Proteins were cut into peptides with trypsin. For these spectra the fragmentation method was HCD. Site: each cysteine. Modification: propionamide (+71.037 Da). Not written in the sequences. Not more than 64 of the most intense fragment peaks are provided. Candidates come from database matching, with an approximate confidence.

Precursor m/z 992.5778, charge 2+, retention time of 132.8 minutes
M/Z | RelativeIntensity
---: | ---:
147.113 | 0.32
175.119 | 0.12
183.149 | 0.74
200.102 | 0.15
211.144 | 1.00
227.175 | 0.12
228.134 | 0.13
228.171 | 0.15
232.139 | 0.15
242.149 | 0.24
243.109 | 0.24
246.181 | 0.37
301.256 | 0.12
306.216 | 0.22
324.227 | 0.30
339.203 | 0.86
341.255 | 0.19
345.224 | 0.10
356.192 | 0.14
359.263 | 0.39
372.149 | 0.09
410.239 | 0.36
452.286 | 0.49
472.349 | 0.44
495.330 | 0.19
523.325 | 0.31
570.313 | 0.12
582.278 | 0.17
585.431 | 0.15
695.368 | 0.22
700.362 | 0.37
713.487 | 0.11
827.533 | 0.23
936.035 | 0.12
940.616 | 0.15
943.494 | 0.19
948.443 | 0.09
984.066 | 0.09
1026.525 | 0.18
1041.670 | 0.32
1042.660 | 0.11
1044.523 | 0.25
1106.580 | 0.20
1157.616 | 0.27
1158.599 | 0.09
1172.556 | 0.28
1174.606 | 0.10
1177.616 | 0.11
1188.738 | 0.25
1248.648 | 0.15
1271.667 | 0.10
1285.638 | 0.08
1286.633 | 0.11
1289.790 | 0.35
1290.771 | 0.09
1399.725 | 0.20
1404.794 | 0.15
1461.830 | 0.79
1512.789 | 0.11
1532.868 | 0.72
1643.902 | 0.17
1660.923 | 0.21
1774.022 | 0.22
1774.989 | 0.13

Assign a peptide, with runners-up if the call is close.
LPLQAGDTFTLNQILLVK
Match confidence: secure, 99%
Alternatives: none

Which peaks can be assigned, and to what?
mz,ion
147.113,y1
183.149,a2
200.102,int. QA
211.144,b2
227.175,int. IL
228.134,int. LN
228.171,y2-H2O
242.149,int. LQ
243.109,int. NQ
246.181,y2
306.216,b3-H2O
324.227,b3
339.203,int. PLQ
341.255,y3-H2O
356.192,int. LNQ
359.263,y3
372.149,int. QAGD
410.239,int. PLQA
452.286,b4
472.349,y4
495.330,a5
523.325,b5
585.431,y5
695.368,b7
713.487,y6
827.533,y7
936.035,y17++
940.616,y8
943.494,b9
984.066,precursor-NH3++
1026.525,b10-H2O
1041.670,y9
1044.523,b10
1157.616,b11
1188.738,y10
1271.667,b12
1289.790,y11
1399.725,b13
1404.794,y12
1461.830,y13
1512.789,b14
1532.868,y14
1643.902,y15-NH3
1660.923,y15
1774.022,y16

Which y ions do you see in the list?
y1, y2, y3, y4, y5, y6, y7, y8, y9, y10, y11, y12, y13, y14, y15, y16 and y17.